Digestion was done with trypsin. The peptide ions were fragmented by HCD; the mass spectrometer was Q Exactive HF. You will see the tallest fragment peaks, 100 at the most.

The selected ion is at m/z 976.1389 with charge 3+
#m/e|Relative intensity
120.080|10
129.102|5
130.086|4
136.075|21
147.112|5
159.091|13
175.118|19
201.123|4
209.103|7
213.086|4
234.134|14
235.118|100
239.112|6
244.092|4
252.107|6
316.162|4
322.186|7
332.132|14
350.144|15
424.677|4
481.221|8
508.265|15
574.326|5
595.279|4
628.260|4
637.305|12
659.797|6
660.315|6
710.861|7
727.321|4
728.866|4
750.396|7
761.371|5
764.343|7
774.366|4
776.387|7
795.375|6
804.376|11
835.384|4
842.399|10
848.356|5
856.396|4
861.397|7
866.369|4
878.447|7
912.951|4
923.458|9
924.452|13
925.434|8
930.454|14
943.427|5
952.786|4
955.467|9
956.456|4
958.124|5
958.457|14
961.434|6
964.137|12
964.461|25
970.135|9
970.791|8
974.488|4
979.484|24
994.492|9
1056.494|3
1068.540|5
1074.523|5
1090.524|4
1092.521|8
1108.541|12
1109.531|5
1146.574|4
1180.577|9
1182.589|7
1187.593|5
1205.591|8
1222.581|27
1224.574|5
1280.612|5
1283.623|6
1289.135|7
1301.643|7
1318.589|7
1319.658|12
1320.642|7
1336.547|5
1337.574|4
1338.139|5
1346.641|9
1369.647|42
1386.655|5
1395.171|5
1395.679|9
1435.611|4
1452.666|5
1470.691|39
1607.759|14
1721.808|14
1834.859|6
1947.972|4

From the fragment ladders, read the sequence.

For the precursor at m/z 976.1389 in charge state 3+, the neutral mass is 2925.395 Da.

y series, reading in from the C-terminus, initial value water plus a proton (19.018):
y1 175.118: +156.100 = R
y2 322.186: +147.068 = F
y3 508.265: +186.079 = W
y4 637.305: +129.040 = E
y5 750.396: +113.091 = L/I
y6 878.447: +128.051 = Q
y7 979.484: +101.037 = T
y8 1108.541: +129.057 = E
y9 1222.581: +114.040 = N
y10 1369.647: +147.066 = F
y11 1470.691: +101.044 = T
y12 1607.759: +137.068 = H
y13 1721.808: +114.049 = N
y15 1947.972: +226.164 = a gap consistent with L/I + L/I
Remaining mass between the last y ion and MH+: 978.43 = an unresolved gap

Stepping through the b ions from the N-terminus, beginning from a proton (1.007):
b2 235.118: +234.111 = possibly A + Y, or F + S, or H + P
b3 350.144: +115.026 = a gap consistent with D
b(n) 866.369: +516.225 = an unresolved gap
b(n) 1092.521: +226.152 = a gap consistent with L/I + L/I
b(n) 1319.658: +227.137 = possibly A + R, or L/I + N, or Q + V

Between the cleavages of b 866.369 and y 1947.972, by the precursor mass: 113.07 = L/I
Between the cleavages of b 1092.521 and y 1947.972, by the precursor mass: 113.08 = L/I
Between the cleavages of b 1092.521 and y 1721.808, by the precursor mass: 113.08 = L/I

Sequence with mass gaps: [gap 234.111][gap 115.026][gap 516.225]LLLNHTFNETQLEWFR. L is written for L/I.

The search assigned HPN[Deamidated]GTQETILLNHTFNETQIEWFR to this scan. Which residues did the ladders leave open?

234.111 Da is HP, whose residues add up to 234.112.
115.026 Da is N[Deamidated], whose residues add up to 115.027.
516.225 Da is GTQET, whose residues add up to 516.218.
The peptide's calculated mass is 2925.405 Da.

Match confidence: 99%
Assignments: imm(F) at 120.080, imm(W) at 159.091, y1 at 175.118, int(PN[Deamidated]) at 213.086, b2 at 235.118, int(HT) at 239.112, int(NE) at 244.092, int(NH) at 252.107, y2 at 322.186, b3-H2O at 332.132, b3 at 350.144, b8-H2O²⁺ at 424.677, b9-H2O²⁺ at 481.221, y3 at 508.265, y4 at 637.305, b13²⁺ at 728.866, y5 at 750.396, y12-H2O²⁺ at 795.375, y12²⁺ at 804.376, b8-H2O at 848.356, y13²⁺ at 861.397, b8 at 866.369, y6 at 878.447, y23³⁺ at 930.454, b9-H2O at 961.434, prec-H2O³⁺ at 970.135, y15²⁺ at 974.488, y7 at 979.484, b10-H2O at 1074.523, y8-H2O at 1090.524, b10 at 1092.521, y8 at 1108.541, b11-H2O at 1187.593, y9 at 1222.581, y21-NH3²⁺ at 1280.612, y21²⁺ at 1289.135, b12-H2O at 1301.643, b12 at 1319.658, y22-NH3²⁺ at 1338.139, y22²⁺ at 1346.641, y10 at 1369.647, y23-NH3²⁺ at 1386.655, y23²⁺ at 1395.171, y23²⁺ isotope at 1395.679, y11-H2O at 1452.666, y11 at 1470.691, y12 at 1607.759, y13 at 1721.808, y14 at 1834.859, y15 at 1947.972